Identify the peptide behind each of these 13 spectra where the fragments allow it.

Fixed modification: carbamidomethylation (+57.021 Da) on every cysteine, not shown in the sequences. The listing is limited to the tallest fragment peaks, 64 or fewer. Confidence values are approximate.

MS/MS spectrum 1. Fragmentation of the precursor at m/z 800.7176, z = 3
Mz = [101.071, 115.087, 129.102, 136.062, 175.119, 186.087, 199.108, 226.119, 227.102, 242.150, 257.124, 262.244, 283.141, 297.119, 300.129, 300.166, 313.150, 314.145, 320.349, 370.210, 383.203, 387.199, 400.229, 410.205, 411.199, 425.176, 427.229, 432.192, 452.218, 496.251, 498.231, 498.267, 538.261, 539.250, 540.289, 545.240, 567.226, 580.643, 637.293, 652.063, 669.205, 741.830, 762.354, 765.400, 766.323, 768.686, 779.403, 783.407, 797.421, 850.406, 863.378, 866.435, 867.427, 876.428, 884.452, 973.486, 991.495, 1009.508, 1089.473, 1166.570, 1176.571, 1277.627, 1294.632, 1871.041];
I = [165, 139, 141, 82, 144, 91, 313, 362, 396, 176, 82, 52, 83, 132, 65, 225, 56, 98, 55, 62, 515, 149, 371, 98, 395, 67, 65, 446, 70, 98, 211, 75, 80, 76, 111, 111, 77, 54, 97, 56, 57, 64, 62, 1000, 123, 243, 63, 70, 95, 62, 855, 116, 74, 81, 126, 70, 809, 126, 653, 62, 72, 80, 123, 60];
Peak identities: none made
Best match: none found
Observed mass: 2399.131 Da

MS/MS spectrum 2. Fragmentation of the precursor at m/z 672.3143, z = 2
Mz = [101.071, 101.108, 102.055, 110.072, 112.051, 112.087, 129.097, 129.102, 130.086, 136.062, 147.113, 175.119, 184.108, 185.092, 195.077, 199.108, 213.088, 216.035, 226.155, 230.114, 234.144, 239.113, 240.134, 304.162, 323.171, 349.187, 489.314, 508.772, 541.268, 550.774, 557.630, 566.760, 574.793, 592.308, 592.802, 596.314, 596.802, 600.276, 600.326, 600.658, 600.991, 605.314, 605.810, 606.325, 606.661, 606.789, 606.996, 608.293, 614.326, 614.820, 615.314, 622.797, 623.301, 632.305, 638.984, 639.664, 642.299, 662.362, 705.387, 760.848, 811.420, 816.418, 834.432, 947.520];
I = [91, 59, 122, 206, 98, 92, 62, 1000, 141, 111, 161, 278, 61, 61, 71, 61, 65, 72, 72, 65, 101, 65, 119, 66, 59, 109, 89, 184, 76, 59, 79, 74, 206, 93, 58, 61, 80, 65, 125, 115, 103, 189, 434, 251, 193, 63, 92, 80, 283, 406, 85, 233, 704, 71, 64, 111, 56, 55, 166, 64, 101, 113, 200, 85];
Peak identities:
147.113  y1 +K
234.144  y2 +S
489.314  y4 +RV
705.387  y6 +TD
834.432  y7 +E
947.520  y8 +I
230.114  b2 +QT
129.102  y1-H2O
130.086  y1-NH3
816.418  y7-H2O
508.772  y9-H3PO4²⁺
213.088  b2-NH3
541.268  b5-H3PO4
101.071  a1
101.108  immonium K
102.055  immonium E
112.087  immonium R-NH3
Best match: QTS[Phospho]IETDRVSK
Reliability: almost certain
Calculated monoisotopic mass: 1342.6130 Da | Protein: Rab5 GDP/GTP exchange factor (RABGEF1, Q9UJ41) | Observed mass: 1342.614 Da | Residues whose order the peaks leave open: Q1-T2, T6-D7, R8-V9

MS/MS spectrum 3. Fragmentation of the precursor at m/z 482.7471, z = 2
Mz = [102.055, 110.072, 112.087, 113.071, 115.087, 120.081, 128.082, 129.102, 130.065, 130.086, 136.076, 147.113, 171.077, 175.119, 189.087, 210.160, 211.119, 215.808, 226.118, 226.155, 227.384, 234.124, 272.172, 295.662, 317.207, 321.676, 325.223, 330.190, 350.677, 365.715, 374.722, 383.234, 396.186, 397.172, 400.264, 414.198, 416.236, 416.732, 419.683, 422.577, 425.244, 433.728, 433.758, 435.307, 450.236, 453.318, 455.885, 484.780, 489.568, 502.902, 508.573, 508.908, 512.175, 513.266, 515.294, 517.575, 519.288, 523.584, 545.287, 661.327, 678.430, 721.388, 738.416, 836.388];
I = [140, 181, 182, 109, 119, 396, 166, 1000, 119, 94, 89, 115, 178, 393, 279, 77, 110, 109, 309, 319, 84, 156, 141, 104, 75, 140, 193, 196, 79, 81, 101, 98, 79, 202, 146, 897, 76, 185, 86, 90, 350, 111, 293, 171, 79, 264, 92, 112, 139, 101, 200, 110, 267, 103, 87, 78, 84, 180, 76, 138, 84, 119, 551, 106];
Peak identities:
512.175  y4
836.388  y7 +PKV
226.155  b2 +KP
453.318  b4 +KV
678.430  b6 +PQ
383.234  b7²⁺ +S
102.055  y1-H3PO4
189.087  y2-H3PO4
414.198  y4-H3PO4
513.266  y5-H3PO4
738.416  y7-H3PO4
435.307  b4-H2O
374.722  b7-NH3²⁺
433.758  p-H3PO4²⁺
325.223  int(PKV)
Best match: KPKVPQST[Phospho]
Reliability: highly likely
Other contenders: KPKVPQS[Phospho]T - less likely
Calculated monoisotopic mass: 963.4790 Da | Protein: Ribosomal L1 domain-containing protein 1 (RSL1D1, O76021) | Observed mass: 963.480 Da | Residues whose order the peaks leave open: K3-V4, P5-Q6

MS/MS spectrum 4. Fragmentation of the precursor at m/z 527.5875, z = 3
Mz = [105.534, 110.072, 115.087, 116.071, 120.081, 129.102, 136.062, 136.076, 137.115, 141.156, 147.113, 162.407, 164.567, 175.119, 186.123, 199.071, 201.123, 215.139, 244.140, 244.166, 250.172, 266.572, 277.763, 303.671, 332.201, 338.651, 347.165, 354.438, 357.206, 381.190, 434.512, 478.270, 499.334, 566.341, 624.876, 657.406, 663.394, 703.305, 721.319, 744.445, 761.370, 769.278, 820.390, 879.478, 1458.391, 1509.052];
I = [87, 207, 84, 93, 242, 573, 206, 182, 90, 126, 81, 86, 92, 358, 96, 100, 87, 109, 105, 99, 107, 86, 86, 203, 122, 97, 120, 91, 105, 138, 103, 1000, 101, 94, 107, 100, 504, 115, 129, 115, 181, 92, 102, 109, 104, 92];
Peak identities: none made
Best match: unidentified
Observed mass: 1579.741 Da

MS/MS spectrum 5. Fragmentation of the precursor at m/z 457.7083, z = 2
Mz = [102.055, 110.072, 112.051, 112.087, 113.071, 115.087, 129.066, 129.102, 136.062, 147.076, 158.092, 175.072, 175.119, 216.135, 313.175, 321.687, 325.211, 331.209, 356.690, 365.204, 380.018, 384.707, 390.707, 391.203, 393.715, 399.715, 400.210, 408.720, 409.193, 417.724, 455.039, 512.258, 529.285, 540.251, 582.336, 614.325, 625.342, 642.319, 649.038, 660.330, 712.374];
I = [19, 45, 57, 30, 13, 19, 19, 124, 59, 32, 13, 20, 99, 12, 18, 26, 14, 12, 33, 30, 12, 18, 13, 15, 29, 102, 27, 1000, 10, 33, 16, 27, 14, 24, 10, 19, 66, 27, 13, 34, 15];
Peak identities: none made
Best match: no reliable match
Observed mass: 913.402 Da

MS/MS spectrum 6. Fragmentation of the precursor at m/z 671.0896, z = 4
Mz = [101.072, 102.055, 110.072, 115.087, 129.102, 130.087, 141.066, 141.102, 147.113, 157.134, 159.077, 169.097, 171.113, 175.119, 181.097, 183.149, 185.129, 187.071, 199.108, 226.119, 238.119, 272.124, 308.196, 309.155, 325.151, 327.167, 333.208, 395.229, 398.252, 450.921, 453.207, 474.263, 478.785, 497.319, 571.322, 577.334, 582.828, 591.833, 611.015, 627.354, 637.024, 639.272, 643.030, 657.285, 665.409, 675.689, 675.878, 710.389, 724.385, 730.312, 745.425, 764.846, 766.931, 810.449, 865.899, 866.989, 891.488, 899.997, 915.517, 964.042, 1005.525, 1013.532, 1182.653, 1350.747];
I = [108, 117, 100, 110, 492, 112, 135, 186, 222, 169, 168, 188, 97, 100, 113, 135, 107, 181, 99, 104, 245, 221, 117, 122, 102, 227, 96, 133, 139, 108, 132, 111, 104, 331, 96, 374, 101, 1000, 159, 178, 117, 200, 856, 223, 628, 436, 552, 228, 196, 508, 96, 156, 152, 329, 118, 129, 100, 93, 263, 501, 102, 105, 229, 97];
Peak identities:
147.113  y1 +K
474.263  y5
571.322  y6 +P
478.785  y9²⁺ +TKR
1182.653  y11 +PE
591.833  y11²⁺
627.354  y12²⁺ +A
1350.747  y13 +P
675.878  y13²⁺
450.921  y13³⁺
675.689  y19³⁺
187.071  b2 +AD
657.285  b7
129.102  y1-H2O
130.087  y1-NH3
710.389  y7-NH3
582.828  y11-H2O²⁺
766.931  y15-H3PO4²⁺
810.449  y16-H3PO4²⁺
866.989  y17-H3PO4²⁺
915.517  y18-H3PO4²⁺
964.042  y19-H3PO4²⁺
639.272  b7-H2O
159.077  a2
141.102  int(PA-CO)
169.097  int(PA)
171.113  int(PT-CO)
181.097  int(PT-H2O)
199.108  int(PT)
226.119  int(QP)
308.196  int(PPL)
309.155  int(PTQ-H2O)
327.167  int(PTQ)
395.229  int(PPLS)
101.072  immonium Q
102.055  immonium E
Best match: ADSGPTQPPLSLS[Phospho]PAPETKRPGQAAK
Reliability: almost certain
Calculated monoisotopic mass: 2680.3222 Da | Protein: Protein transport protein Sec16A (SEC16A, O15027) | Observed mass: 2680.329 Da | Residues whose order the peaks leave open: A1-D2, S3-Q7, P8-S13, P16-E17, T18-R20, G22-A25

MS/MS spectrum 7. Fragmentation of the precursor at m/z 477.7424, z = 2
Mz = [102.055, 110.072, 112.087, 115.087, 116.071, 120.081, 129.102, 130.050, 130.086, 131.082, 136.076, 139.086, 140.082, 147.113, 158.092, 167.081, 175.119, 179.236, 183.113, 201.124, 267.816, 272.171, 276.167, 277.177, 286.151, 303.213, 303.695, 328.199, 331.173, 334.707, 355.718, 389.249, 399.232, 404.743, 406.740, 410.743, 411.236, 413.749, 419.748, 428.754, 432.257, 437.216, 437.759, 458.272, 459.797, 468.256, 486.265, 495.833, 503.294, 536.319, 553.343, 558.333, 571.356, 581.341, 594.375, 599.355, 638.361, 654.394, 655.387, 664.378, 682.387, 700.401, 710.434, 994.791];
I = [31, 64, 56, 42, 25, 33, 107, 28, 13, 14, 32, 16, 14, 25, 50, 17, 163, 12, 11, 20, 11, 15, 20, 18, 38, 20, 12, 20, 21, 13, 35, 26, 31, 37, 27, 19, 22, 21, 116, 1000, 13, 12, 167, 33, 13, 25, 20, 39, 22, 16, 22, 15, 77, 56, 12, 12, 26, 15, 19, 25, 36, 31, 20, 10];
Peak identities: none made
Best match: none found
Observed mass: 953.470 Da

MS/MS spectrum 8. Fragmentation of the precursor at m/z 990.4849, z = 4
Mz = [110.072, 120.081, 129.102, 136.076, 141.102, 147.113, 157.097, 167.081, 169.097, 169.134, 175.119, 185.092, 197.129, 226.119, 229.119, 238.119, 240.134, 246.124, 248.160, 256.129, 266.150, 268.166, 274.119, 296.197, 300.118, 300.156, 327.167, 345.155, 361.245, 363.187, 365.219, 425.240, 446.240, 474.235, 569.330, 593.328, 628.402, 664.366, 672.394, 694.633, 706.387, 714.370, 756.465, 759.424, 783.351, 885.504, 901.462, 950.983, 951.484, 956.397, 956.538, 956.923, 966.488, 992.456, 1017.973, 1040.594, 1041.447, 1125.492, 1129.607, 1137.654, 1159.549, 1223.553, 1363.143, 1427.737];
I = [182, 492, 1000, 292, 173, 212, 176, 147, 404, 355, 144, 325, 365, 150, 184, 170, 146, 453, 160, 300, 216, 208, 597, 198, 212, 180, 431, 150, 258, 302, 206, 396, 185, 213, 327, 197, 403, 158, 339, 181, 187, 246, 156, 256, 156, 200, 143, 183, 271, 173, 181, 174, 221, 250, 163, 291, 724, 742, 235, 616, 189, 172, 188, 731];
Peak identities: none made
Best match: not identified
Observed mass: 3957.910 Da

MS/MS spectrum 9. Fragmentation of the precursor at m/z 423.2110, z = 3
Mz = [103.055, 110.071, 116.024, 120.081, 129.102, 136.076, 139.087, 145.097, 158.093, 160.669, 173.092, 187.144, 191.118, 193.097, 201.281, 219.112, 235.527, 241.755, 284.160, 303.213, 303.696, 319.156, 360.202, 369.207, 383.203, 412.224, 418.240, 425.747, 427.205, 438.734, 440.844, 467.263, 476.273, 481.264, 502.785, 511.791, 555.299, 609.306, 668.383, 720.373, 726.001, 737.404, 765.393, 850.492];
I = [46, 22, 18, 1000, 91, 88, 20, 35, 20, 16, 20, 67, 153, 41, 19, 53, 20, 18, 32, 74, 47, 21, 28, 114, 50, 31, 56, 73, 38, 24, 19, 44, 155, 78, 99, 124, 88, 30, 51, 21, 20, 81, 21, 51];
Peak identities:
303.213  y2 +RK
418.240  y3 +D
555.299  y4 +H
668.383  y5 +L
219.112  b2 +FA
129.102  y1-H2O
737.404  y6-H3PO4
369.207  y6-H3PO4²⁺
850.492  y7-H3PO4
425.747  y7-H3PO4²⁺
476.273  y8-H3PO4²⁺
511.791  y9-H3PO4²⁺
191.118  a2
145.097  int(AT-CO)
173.092  int(AT)
110.071  immonium H
120.081  immonium F
Best match: FATLS[Phospho]LHDRK
Reliability: almost certain
Calculated monoisotopic mass: 1266.6122 Da | Protein: WD repeat-containing protein 20 (WDR20, Q8TBZ3) | Observed mass: 1266.611 Da | Residues whose order the peaks leave open: F1-A2, T3-S5, R9-K10

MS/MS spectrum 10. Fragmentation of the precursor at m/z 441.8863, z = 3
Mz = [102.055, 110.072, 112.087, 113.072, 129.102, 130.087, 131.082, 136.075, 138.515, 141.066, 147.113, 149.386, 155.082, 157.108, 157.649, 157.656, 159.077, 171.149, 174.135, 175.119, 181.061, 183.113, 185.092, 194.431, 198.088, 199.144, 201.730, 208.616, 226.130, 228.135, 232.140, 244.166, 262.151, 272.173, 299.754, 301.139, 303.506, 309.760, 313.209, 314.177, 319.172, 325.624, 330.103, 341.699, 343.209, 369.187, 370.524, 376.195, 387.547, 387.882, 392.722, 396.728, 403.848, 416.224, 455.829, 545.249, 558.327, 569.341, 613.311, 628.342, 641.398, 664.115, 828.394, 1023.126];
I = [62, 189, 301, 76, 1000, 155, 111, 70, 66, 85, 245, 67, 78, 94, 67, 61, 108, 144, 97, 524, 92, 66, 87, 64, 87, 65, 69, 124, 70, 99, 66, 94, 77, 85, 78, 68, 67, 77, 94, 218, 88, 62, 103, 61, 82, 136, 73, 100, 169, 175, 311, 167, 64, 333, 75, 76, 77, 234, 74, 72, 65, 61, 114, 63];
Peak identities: none made
Best match: not identified
Observed mass: 1322.637 Da

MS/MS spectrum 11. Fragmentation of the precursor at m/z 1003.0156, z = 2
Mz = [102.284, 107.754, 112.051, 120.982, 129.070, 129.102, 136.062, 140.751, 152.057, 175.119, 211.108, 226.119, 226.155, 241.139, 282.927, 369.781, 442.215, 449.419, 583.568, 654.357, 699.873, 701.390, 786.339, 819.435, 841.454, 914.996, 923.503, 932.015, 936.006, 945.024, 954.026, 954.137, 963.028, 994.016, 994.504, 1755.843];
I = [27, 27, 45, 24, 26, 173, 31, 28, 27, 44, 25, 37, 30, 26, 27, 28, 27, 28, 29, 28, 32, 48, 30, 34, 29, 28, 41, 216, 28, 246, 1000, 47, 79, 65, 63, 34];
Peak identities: none made
Best match: unknown
Observed mass: 2004.017 Da

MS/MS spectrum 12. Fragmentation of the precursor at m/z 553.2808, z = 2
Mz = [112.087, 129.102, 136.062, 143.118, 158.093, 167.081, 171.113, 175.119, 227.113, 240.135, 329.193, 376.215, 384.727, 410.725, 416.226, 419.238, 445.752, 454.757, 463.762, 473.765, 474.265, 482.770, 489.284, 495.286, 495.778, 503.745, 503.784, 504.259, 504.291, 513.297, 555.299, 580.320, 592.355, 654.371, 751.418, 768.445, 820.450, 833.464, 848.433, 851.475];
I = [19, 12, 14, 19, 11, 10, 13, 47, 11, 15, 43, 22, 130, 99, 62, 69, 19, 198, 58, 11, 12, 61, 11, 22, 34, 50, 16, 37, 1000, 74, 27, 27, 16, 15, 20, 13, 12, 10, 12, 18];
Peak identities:
175.119  y1 +R
513.297  y4 +LQP
768.445  y7 +GPT
384.727  y7²⁺
158.093  y1-NH3
751.418  y7-NH3
376.215  y7-NH3²⁺
851.475  y8-H3PO4
495.286  b5-H3PO4
833.464  b8-H3PO4
504.291  p-H3PO4²⁺
112.087  immonium R-NH3
Best match: RT[Phospho]GPTLQPR
Reliability: more likely than not
Other contenders: AVS[Phospho]PVRPSGR - less likely; RTGPT[Phospho]LQPR - less likely
Observed mass: 1104.547 Da

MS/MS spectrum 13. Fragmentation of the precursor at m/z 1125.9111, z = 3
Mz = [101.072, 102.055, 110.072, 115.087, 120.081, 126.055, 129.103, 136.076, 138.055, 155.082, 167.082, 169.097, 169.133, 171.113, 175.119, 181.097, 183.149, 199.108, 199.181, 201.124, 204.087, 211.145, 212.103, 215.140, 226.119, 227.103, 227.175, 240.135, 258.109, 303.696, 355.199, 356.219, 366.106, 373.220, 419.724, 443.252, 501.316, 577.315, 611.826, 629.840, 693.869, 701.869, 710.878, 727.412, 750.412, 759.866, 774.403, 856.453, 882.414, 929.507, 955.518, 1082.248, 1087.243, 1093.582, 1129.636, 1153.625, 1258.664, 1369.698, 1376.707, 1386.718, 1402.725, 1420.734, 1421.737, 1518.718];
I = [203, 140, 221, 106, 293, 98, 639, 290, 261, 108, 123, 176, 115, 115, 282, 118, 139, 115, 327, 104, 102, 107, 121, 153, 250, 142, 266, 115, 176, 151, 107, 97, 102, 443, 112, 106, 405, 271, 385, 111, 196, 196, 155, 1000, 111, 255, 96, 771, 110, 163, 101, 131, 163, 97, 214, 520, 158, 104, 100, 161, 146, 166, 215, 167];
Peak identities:
175.119  y1 +R
373.220  y3 +PT
501.316  y4 +K
727.412  y6 +PE
856.453  y7 +E
955.518  y8 +V
1153.625  y10 +PT
577.315  y10²⁺
1518.718  y13 +PTS[Phospho]
759.866  y13²⁺
882.414  y16²⁺ +TGS
227.175  b2 +IL
356.219  b3 +E
443.252  b4 +S
929.507  b8
1129.636  b10 +TV
1258.664  b11 +E
629.840  b11²⁺
1386.718  b12 +Q
693.869  b12²⁺
750.412  b13²⁺ +L
419.724  y7-H2O²⁺
611.826  y11-H3PO4²⁺
1420.734  y13-H3PO4
710.878  y13-H3PO4²⁺
1369.698  b12-NH3
199.181  a2
171.113  int(PT-CO)
181.097  int(PT-H2O)
199.108  int(PT)
201.124  int(SL)
215.140  int(LT)
227.103  int(EP)
258.109  int(EQ)
355.199  int(PEK)
366.106  int(PTS[Phospho])
101.072  immonium Q
102.055  immonium E
1421.737  y13-H3PO4 isotope
Best match: ILESLKNMTVEQLLTGSPTS[Phospho]PTVEPEKPTR
Reliability: highly likely
Calculated monoisotopic mass: 3374.7044 Da | Protein: (E3-independent) E2 ubiquitin-conjugating enzyme (UBE2O, Q9C0C9) | Observed mass: 3374.711 Da | Residues whose order the peaks leave open: L5-M8, T9-V10, T15-S17, P18-S20, P21-T22, P25-E26, P28-T29

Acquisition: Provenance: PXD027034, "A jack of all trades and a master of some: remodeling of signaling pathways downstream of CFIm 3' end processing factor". Species of origin: Homo sapiens. The peptides were measured on Q Exactive HF.